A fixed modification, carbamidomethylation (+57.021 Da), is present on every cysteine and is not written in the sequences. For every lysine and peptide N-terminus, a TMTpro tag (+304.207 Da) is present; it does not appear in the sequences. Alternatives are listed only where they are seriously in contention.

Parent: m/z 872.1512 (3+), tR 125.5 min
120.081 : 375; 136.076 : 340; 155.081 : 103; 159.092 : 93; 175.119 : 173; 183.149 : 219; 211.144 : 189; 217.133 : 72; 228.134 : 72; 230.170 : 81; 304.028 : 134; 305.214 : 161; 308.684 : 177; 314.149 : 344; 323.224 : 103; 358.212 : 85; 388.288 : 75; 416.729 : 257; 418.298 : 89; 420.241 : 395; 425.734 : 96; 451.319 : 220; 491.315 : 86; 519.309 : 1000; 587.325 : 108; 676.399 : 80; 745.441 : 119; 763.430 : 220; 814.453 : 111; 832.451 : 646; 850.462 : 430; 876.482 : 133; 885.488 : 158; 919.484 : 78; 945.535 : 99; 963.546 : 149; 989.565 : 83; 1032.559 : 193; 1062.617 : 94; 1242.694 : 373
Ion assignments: 120.081 imm(F) | 136.076 imm(Y) | 175.119 y1+ | 183.149 int PL-CO | 211.144 int PL | 228.134 int NL | 305.214 intact tag | 358.212 int FPL | 420.241 b1+ | 491.315 a2+ | 519.309 b2+ | 587.325 y5+ | 763.430 b4+ | 814.453 y7+ | 832.451 b5-H2O+ | 850.462 b5+ | 885.488 y8+ | 945.535 b6-H2O+ | 963.546 b6+ | 1032.559 y9+ | 1062.617 b7+ | 1242.694 y11+
Top candidate: DVPFSIVYFPLFANLNQLGR
Posterior probability: 0.99
Modifications: only the fixed ones | Calculated monoisotopic mass: 2613.4280 Da | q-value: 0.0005 | Protein's organism: Rattus norvegicus

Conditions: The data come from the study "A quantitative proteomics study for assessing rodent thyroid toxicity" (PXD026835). The sample analysed here came from Rattus norvegicus. Conditions of this sample: strain: Wistar (RjHan:WI), male; material: liver; fraction: 2. Peptides were generated by digestion with trypsin. The peptide ions were fragmented by HCD; the mass spectrometer was Q Exactive HF.